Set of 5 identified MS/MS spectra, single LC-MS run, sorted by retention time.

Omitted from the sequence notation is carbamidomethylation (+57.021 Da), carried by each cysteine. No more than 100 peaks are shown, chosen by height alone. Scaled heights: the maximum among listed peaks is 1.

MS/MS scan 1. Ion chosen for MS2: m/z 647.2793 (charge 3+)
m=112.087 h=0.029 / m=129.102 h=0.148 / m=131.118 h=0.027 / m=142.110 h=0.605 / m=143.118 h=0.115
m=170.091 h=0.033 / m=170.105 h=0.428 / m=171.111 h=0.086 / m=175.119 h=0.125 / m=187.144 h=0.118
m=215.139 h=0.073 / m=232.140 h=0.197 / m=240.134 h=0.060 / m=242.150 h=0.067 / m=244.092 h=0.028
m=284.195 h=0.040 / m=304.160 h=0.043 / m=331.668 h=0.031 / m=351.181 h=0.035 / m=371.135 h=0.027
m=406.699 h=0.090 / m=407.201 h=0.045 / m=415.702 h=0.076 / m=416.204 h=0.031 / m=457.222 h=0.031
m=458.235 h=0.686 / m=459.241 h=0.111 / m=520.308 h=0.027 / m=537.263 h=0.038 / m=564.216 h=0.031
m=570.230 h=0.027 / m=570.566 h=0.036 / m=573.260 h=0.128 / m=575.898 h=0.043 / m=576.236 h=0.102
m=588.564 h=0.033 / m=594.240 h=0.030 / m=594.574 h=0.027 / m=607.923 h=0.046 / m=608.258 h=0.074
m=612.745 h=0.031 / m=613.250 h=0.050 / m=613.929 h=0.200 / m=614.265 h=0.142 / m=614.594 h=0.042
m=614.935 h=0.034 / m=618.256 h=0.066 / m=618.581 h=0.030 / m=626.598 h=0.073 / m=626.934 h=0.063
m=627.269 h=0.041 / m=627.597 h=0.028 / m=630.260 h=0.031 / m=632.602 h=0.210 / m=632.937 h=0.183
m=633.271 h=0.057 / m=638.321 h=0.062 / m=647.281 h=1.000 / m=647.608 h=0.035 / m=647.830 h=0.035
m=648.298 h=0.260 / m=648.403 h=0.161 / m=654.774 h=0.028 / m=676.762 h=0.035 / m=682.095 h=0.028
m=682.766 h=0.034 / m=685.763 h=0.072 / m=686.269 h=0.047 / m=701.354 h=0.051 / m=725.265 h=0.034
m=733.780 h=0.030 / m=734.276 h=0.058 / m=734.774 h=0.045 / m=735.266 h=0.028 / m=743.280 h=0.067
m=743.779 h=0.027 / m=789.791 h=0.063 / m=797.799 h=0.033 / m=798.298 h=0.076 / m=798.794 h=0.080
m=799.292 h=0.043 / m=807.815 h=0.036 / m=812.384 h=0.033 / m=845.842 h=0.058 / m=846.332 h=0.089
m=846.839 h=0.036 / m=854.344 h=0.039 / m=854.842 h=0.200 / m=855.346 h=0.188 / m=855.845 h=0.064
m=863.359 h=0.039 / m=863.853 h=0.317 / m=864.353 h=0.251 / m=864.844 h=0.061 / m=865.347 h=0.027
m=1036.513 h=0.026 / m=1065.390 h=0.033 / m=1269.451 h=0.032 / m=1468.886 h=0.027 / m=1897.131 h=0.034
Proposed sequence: TLLQDGADKDEKDPEGR + an iron(III) ion in place of three protons (+52.911 Da) (site open)
ID confidence: 90%
From protein: Uncharacterized protein (AXG93_2767s1050, A0A176VXI4)
Protein positions: 240-256
Peak identities: 112.09 R-NH3 immonium; 175.12 y1; 187.14 a2; 215.14 b2; 232.14 y2; 244.09 int(GAD); 351.18 y6^2; 406.70 y7-H2O^2; 407.20 y7-H2O^2+i; 415.70 y7^2; 416.20 y7^2+i; 458.24 y4; 459.24 y4+i; 537.26 y9^2; 573.26 y5; 575.90 y15^3; 701.35 y6; 734.28 b7-H2O; 797.80 y14-H2O^2; 798.30 y14-NH3^2; 798.79 y14-NH3^2+i; 799.29 y14-NH3^2+2i; 812.38 y7-H2O; 845.84 b15-H2O^2; 846.33 b15-NH3^2; 846.84 b15-NH3^2+i; 854.34 y15-H2O^2; 854.84 b15^2; 855.35 b15^2+i; 855.85 b15^2+2i

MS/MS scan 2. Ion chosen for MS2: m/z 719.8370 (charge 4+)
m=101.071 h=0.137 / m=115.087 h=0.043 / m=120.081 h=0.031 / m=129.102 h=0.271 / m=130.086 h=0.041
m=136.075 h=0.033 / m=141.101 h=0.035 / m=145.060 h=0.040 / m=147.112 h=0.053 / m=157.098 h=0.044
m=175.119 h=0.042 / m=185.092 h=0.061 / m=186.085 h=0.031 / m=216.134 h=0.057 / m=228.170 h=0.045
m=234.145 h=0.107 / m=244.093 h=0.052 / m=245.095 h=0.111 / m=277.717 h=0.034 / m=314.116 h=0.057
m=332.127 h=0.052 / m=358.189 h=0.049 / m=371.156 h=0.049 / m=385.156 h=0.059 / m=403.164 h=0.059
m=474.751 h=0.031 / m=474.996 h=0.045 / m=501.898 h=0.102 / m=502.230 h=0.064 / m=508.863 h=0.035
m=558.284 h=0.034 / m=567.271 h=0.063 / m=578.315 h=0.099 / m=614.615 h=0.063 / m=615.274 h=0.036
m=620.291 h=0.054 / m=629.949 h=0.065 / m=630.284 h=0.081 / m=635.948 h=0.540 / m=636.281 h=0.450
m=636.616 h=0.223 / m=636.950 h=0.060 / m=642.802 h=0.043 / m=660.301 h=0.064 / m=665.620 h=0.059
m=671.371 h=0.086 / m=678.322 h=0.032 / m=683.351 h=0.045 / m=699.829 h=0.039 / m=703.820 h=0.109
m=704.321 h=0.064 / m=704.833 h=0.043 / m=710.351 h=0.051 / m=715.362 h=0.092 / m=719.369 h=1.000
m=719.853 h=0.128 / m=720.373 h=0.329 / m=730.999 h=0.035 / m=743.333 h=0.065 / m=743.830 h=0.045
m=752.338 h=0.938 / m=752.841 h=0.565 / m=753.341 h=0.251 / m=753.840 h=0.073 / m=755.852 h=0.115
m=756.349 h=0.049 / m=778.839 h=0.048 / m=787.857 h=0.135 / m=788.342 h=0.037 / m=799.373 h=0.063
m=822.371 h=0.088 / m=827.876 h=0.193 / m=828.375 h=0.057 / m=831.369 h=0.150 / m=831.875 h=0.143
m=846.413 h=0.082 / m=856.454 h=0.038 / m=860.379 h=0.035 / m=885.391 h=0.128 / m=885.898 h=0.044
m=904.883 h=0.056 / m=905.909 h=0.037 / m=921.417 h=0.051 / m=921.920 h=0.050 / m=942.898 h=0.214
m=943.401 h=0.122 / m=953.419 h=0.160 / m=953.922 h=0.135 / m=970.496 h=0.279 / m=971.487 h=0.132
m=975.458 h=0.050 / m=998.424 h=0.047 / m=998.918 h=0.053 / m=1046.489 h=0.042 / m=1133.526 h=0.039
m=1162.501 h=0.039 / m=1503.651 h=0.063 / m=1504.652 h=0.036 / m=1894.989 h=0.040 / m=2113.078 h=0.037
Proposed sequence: VKQDSLGQNPM[+15.9949]SAPSGESAEMHGTSVSK at M+1
ID confidence: 95%
Elemental formula: C116H191N35O46S2
Peak identities: 101.07 Q immonium; 129.10 y1-H2O; 130.09 y1-NH3; 145.06 int(SG); 147.11 y1; 157.10 int(PS-CO); 185.09 int(PS); 186.09 int(GQ); 216.13 y2-H2O; 228.17 b2; 234.15 y2; 244.09 int(QD); 245.10 int(PM[+15.9949]); 314.12 int(PM[+15.9949]S-H2O); 332.13 int(PM[+15.9949]S); 358.19 y7^2; 371.16 int(PSGE); 403.16 int(PM[+15.9949]SA); 501.90 y15^3; 502.23 y15^3+i; 558.28 b5; 567.27 y11^2; 578.32 y6; 635.95 y19^3; 636.28 y19^3+i; 636.62 y19^3+2i; 636.95 y19^3+3i; 642.80 b12-NH3^2; 660.30 y13^2; 671.37 b6; 678.32 b13-NH3^2; 703.82 y14^2; 704.32 y14^2+i; 715.36 y7; 743.33 y15-H2O^2; 743.83 y15-H2O^2+i; 752.34 y15^2; 752.84 y15^2+i; 753.34 y15^2+2i; 753.84 y15^2+3i; 778.84 y16-H2O^2; 787.86 y16^2; 822.37 y17-H2O^2; 831.37 y17^2; 831.88 y17^2+i; 846.41 y8; 856.45 b8; 904.88 y18^2; 921.42 y19-CH4SO^2; 921.92 y19-CH4SO^2+i; 953.42 y19^2; 953.92 y19^2+i; 970.50 b9; 975.46 y9; 1046.49 y10; 1133.53 y11; 1503.65 y15; 1504.65 y15+i

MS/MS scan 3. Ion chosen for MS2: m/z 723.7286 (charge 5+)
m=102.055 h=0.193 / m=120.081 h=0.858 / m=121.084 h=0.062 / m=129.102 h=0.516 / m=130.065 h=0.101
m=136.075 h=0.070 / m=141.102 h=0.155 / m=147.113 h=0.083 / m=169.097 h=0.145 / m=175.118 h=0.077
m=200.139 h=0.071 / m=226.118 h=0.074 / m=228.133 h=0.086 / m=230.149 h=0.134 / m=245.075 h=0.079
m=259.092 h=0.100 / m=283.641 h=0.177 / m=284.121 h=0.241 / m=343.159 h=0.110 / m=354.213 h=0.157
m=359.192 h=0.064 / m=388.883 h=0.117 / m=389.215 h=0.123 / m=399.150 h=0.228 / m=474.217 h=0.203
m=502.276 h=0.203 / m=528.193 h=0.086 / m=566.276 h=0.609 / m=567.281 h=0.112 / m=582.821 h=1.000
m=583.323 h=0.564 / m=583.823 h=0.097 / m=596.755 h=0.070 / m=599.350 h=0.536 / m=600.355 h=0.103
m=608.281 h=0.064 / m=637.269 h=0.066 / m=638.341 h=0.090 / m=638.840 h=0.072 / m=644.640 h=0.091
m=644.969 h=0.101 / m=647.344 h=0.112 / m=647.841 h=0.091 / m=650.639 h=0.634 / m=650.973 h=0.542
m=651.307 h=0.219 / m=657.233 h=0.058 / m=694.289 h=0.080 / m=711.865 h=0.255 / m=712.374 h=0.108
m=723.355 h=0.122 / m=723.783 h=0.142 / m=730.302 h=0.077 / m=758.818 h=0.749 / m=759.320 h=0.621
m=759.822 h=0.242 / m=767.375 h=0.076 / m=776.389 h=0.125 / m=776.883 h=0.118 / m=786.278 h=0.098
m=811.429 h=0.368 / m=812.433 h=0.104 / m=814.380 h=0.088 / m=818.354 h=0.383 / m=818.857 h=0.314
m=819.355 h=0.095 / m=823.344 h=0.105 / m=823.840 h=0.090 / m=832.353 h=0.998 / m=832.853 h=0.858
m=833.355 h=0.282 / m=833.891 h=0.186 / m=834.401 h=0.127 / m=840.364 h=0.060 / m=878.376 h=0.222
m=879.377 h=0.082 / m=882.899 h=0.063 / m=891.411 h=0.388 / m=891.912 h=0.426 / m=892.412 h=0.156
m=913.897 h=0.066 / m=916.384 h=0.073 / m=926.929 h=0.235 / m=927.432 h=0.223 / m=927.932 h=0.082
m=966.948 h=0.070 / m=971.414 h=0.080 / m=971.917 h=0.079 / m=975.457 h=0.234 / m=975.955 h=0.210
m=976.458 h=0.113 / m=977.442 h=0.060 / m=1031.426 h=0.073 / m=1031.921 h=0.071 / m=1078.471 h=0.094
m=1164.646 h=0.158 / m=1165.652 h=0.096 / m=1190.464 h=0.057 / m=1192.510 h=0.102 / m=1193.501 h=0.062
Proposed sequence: TKEDPTDEHYGWGFPADDEEEPGAKPDPLNGAK at M+2
ID confidence: 99%
Elemental formula: C158H226N40O58
From protein: GST C-terminal domain-containing protein (AXG93_369s1470, A0A176VTV8)
Protein positions: 131-163
Peak identities: 102.06 E immonium; 120.08 F immonium; 121.08 F immonium+i; 129.10 y1-H2O; 136.08 Y immonium; 141.10 int(PA-CO); 147.11 y1; 169.10 int(PA); 200.14 y2-H2O; 226.12 int(PGA); 228.13 int(LN); 230.15 b2; 245.08 int(ED); 259.09 int(EE); 284.12 int(PAD); 354.21 int(PGAK); 359.19 b3; 388.88 y12^3; 389.22 y4; 399.15 int(PADD); 474.22 b4; 528.19 int(PADDE); 582.82 y12^2; 583.32 y12^2+i; 583.82 y12^2+2i; 599.35 y6; 600.36 y6+i; 637.27 b11^2; 638.34 y13-H2O^2; 638.84 y13-H2O^2+i; 647.34 y13^2; 647.84 y13^2+i; 650.64 y19^3; 650.97 y19^3+i; 651.31 y19^3+2i; 657.23 int(PADDEE); 711.87 y14^2; 730.30 b12^2; 758.82 b13^2; 759.32 b13^2+i; 759.82 b13^2+2i; 767.38 y15-H2O^2; 776.39 y15^2; 776.88 y15^2+i; 811.43 y8; 812.43 y8+i; 823.34 b14-H2O^2; 823.84 b14-H2O^2+i; 832.35 b14^2; 832.85 b14^2+i; 833.36 b14^2+2i; 833.89 y16^2; 882.90 y17-NH3^2; 891.41 y17^2; 891.91 y17^2+i; 892.41 y17^2+2i; 916.38 b8; 926.93 y18^2; 927.43 y18^2+i; 927.93 y18^2+2i; 966.95 y19-NH3^2; 975.46 y19^2; 975.96 y19^2+i; 976.46 y19^2+2i; 1031.43 b18^2; 1031.92 b18^2+i; 1164.65 y12; 1165.65 y12+i

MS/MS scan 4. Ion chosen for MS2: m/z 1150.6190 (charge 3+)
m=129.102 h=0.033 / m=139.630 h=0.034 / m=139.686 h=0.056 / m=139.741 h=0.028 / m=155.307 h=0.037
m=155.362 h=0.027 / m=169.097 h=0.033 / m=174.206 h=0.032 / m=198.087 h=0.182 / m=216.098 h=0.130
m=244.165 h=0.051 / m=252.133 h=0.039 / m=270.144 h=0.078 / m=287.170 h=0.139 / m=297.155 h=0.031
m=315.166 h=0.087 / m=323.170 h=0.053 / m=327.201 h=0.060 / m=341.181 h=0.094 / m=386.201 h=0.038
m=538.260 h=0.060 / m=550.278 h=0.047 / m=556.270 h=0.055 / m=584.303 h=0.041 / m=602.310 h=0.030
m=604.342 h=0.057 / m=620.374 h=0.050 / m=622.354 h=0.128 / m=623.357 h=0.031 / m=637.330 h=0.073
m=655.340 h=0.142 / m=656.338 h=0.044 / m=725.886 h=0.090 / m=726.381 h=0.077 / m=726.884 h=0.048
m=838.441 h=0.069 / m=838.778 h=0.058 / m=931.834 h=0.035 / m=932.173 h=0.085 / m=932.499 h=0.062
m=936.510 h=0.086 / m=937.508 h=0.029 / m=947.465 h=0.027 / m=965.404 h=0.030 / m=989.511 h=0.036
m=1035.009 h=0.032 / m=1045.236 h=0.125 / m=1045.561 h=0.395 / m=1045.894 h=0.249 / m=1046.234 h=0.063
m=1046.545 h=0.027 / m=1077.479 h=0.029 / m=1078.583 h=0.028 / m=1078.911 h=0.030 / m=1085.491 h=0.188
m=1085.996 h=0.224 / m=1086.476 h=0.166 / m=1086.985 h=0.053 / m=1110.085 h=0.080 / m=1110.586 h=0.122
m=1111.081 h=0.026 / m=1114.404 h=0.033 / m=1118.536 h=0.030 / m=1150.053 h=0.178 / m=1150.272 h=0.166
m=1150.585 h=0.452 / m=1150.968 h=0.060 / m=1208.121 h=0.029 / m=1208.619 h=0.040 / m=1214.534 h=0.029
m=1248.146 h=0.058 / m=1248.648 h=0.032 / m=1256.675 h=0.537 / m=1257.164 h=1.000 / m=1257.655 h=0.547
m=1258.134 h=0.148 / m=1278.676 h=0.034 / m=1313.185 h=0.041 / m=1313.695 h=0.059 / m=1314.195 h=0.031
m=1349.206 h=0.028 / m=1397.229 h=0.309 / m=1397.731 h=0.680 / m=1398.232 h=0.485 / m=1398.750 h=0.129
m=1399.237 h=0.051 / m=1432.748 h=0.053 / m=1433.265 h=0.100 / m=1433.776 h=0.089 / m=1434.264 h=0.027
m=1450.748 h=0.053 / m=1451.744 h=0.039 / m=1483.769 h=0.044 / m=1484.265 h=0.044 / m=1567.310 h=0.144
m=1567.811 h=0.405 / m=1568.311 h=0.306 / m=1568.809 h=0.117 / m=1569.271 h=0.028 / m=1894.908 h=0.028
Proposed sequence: GSAVPATAPALPPVPTKPMVDSRPPAPTAAPSSSPK at M+2
ID confidence: 90%
Elemental formula: C153H251N41O47S
From protein: Lipoyl-binding domain-containing protein (AXG93_2210s1080, A0A176VWN7)
Protein positions: 133-168
Peak identities: 129.10 y1-H2O; 198.09 b3-H2O; 216.10 b3; 244.17 y2; 252.13 int(PAT-H2O); 270.14 int(PAT); 287.17 a4; 297.16 b4-H2O; 315.17 b4; 327.20 int(PTK); 341.18 int(PATA); 584.30 b7; 602.31 y6; 620.37 int(PPVPTK); 637.33 b8-H2O; 655.34 b8; 656.34 b8+i; 725.89 y15^2; 936.51 b11; 937.51 b11+i; 1110.09 y22^2; 1110.59 y12; 1208.12 y24^2; 1208.62 y24^2+i; 1248.15 y25-NH3^2; 1248.65 y25-NH3^2+i; 1256.68 y25^2; 1313.19 y26^2; 1313.70 y26^2+i; 1314.20 y26^2+2i; 1397.23 y28^2; 1397.73 y28^2+i; 1398.23 y28^2+2i; 1432.75 y29^2; 1450.75 y15; 1451.74 y15+i; 1567.31 y32^2; 1567.81 y32^2+i; 1568.31 y32^2+2i; 1568.81 y32^2+3i

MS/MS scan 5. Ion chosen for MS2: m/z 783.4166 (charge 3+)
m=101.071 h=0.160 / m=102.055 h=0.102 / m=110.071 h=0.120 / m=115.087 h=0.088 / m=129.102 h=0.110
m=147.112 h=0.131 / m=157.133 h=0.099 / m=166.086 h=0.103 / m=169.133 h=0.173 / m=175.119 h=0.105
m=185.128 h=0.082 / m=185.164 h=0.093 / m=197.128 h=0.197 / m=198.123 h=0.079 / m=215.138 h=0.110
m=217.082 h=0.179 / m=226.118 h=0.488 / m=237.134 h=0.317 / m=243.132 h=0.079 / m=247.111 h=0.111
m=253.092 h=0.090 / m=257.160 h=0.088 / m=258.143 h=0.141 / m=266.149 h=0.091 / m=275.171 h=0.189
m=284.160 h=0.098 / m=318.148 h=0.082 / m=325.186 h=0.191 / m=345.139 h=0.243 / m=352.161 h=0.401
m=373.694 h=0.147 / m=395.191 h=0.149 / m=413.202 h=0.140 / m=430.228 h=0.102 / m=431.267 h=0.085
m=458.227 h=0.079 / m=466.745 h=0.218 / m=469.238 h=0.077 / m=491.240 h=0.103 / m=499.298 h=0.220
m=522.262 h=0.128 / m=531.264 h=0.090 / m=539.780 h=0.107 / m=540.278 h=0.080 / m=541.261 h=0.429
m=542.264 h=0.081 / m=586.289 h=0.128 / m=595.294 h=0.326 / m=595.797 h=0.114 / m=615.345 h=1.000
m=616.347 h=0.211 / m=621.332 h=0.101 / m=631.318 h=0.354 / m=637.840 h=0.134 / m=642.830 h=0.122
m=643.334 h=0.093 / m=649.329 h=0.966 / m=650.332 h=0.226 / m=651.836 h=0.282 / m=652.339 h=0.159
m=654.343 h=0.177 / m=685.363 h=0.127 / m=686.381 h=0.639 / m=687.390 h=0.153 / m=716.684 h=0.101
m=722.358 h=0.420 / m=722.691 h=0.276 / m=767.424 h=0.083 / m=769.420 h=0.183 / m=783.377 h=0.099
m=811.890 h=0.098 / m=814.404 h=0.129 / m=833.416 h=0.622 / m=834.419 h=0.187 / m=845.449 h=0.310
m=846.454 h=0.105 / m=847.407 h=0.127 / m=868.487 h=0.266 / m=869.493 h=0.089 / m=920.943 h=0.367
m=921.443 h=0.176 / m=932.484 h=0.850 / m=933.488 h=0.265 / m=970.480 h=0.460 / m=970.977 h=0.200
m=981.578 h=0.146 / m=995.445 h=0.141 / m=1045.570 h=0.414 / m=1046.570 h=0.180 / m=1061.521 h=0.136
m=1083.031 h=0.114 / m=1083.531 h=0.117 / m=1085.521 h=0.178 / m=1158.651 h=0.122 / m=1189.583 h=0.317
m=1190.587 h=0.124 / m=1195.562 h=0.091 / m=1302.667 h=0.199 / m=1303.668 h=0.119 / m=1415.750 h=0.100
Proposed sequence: VHDPSIPVSEQLIVM[+15.9949]APSGVQK at M+1
ID confidence: 99%
Elemental formula: C103H171N27O33S
Peak identities: 101.07 Q immonium; 102.06 E immonium; 110.07 H immonium; 129.10 y1-H2O; 147.11 y1; 169.13 int(PV-CO); 197.13 int(PV); 217.08 int(SE); 237.13 b2; 247.11 int(VM[+15.9949]); 253.09 int(HD); 257.16 y2-H2O; 258.14 y2-NH3; 266.15 int(PVS-H2O); 275.17 y2; 284.16 int(PVS); 318.15 int(VM[+15.9949]A); 345.14 int(SEQ); 352.16 b3; 373.69 b7^2; 413.20 int(DPSI); 458.23 int(SEQL); 466.75 b9^2; 469.24 int(PSGVQ); 522.26 b10-H2O^2; 531.26 b10^2; 541.26 int(PVSEQ); 542.26 int(PVSEQ)+i; 586.29 b11-H2O^2; 595.29 b11^2; 595.80 b11^2+i; 615.35 y6; 616.35 y6+i; 621.33 a6; 631.32 b6-H2O; 642.83 b12-H2O^2; 643.33 b12-H2O^2+i; 649.33 b6; 650.33 b6+i; 651.84 b12^2; 652.34 b12^2+i; 654.34 int(PVSEQL); 686.38 y7; 687.39 y7+i; 769.42 y8-CH4SO; 833.42 y8; 834.42 y8+i; 845.45 b8; 846.45 b8+i; 868.49 y9-CH4SO; 869.49 y9-CH4SO+i; 932.48 b9; 933.49 b9+i; 1045.57 y10; 1046.57 y10+i; 1061.52 b10; 1158.65 y11; 1189.58 b11; 1190.59 b11+i; 1302.67 b12; 1303.67 b12+i; 1415.75 b13

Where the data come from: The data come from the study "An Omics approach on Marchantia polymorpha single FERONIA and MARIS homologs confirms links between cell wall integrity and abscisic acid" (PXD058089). The sample comes from Marchantia polymorpha. The peptides come from proteins digested with trypsin. Acquisition: HCD on Q Exactive Plus.